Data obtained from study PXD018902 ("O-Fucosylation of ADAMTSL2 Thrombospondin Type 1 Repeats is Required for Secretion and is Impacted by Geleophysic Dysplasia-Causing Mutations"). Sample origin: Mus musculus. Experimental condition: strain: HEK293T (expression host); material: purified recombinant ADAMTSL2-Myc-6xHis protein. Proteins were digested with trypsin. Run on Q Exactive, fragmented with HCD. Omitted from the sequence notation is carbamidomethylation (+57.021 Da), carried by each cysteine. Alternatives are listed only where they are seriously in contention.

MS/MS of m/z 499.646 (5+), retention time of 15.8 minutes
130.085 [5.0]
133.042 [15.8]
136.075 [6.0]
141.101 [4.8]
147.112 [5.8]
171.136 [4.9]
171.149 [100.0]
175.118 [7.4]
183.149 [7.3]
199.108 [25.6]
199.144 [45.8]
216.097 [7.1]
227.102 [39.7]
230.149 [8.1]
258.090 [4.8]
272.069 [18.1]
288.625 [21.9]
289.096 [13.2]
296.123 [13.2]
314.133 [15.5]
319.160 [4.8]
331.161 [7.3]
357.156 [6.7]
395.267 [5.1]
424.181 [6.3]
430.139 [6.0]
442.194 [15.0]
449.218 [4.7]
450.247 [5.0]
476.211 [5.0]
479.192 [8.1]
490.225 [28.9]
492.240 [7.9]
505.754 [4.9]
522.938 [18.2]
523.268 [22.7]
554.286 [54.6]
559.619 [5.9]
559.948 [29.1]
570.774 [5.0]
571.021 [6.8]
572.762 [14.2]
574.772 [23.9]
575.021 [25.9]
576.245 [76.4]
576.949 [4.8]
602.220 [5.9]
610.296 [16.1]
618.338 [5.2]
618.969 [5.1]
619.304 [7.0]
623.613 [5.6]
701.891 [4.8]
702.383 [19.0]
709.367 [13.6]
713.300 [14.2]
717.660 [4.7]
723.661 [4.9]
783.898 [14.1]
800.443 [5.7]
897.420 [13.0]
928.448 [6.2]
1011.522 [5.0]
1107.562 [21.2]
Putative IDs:
1) VVPESQCQTETKPLAIHPCGDK [99%]
PTMs: only the fixed ones
Formula: C105H172N30O36S2
Monoisotopic mass: 2493.1992 Da
Bond coverage: 12 of 21
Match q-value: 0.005
Protein's organism: Mus musculus
Annotated peaks: y1-NH3 = 130.085, immonium C(cam) = 133.042, y1 = 147.112, a2 = 171.149, internal-PE-CO = 199.108, b2 = 199.144, internal-SQ = 216.097, internal-PE = 227.102, internal-TK = 230.149, internal-PC = 258.090, y5(2+) = 288.625, internal-QC = 289.096, internal-PES-H2O = 296.123, internal-PES = 314.133, y3 = 319.160, y6(2+) = 357.156, internal-PLAI = 395.267, internal-PCGD = 430.139, internal-PESQ = 442.194, y8(2+) = 449.218, y4 = 479.192, y9(2+) = 505.754, y14(3+) = 522.938, y14(3+) iso1 = 523.268, y10(2+) = 554.286, y5 = 576.245, internal-PESQC = 602.220, y11(2+) = 618.338, y16(3+) = 618.969, y16(3+) iso1 = 619.304, y6 = 713.300, y14(2+) = 783.898, y8 = 897.420, y10 = 1107.562